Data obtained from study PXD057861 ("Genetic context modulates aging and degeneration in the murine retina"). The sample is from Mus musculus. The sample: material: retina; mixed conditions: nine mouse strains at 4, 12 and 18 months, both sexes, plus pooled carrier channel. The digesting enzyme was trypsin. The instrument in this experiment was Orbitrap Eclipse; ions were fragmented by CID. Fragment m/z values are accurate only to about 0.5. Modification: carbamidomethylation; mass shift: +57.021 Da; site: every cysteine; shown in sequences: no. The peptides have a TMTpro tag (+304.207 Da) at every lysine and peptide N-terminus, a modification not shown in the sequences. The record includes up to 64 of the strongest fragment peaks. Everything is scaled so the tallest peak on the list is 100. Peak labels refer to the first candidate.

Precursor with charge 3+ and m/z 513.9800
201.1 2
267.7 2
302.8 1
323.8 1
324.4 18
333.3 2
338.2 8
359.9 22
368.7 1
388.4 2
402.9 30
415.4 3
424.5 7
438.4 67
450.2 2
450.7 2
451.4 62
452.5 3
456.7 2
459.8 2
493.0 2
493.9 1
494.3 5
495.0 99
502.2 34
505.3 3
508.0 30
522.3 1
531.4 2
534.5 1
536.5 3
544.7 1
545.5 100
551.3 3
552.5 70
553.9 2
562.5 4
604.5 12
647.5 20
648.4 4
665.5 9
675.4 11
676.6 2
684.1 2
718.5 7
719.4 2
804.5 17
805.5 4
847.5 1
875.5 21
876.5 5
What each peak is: y1 451.4 | y2 552.5 | y3 665.5 | y3 2+ 333.3 | b2 505.3 | b3 604.5 | b4 675.4 | b4 2+ 338.2 | b5 804.5 | b5 2+ 402.9 | b6 875.5 | b6 2+ 438.4 | b7 2+ 495.0 | b8 2+ 545.5 | y3-H2O 647.5 | y4-H2O 718.5 | y4-H2O 2+ 359.9 | y5-H2O 2+ 424.5 | y6-H2O 2+ 459.8 | b8-H2O 2+ 536.5 | precursor-H2O 3+ 508.0 | y1 isotope 452.5 | b4 isotope 676.6 | y4-H2O isotope 719.4 | b5 isotope 805.5 | b6 isotope 876.5
Assignment: AEVAEALTK
Est. probability: 99%
Modifications: only the fixed ones; Formula: C56[13C]14H120N12[15N]4O21; Monoisotopic mass: 1538.9165 Da; Backbone bonds with an ion: 7 of 8; Protein's organism: Mus musculus; Observed mass: 1538.918 Da